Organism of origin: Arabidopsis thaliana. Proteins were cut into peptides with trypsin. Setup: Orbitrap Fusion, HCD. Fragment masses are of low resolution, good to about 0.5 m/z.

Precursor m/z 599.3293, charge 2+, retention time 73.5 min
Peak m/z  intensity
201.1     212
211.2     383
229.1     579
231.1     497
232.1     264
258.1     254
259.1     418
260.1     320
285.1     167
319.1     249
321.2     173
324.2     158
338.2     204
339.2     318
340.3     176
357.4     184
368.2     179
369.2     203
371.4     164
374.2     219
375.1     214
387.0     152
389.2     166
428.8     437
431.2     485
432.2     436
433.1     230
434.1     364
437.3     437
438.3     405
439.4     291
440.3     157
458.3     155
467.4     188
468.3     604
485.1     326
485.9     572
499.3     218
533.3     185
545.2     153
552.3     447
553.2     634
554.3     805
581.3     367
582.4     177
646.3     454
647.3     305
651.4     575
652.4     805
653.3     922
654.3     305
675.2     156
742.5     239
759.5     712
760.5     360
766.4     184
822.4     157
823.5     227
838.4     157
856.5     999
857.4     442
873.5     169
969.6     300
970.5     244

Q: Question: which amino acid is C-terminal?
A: Y, tyrosine.

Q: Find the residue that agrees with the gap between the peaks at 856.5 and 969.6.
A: Subtraction gives 113.1, which matches the residue mass of leucine or isoleucine (L/I) (113.1).

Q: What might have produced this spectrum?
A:
- LDIPILVDHY 99%

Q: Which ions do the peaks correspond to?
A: 319.1 [y(2)]; 434.1 [y(3)]; 533.3 [y(4)]; 646.3 [y(5)]; 759.5 [y(6)]; 856.5 [y(7)]; 428.8 [y(7)++]; 969.6 [y(8)]; 229.1 [b(2)]; 552.3 [b(5)]; 324.2 [b(3)-H2O]; 201.1 [a(2)]; 760.5 [y(6) isotope]; 857.4 [y(7) isotope]

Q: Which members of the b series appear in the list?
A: b2 and b5.

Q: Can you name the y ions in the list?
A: y2, y3, y4, y5, y6, y7 and y8.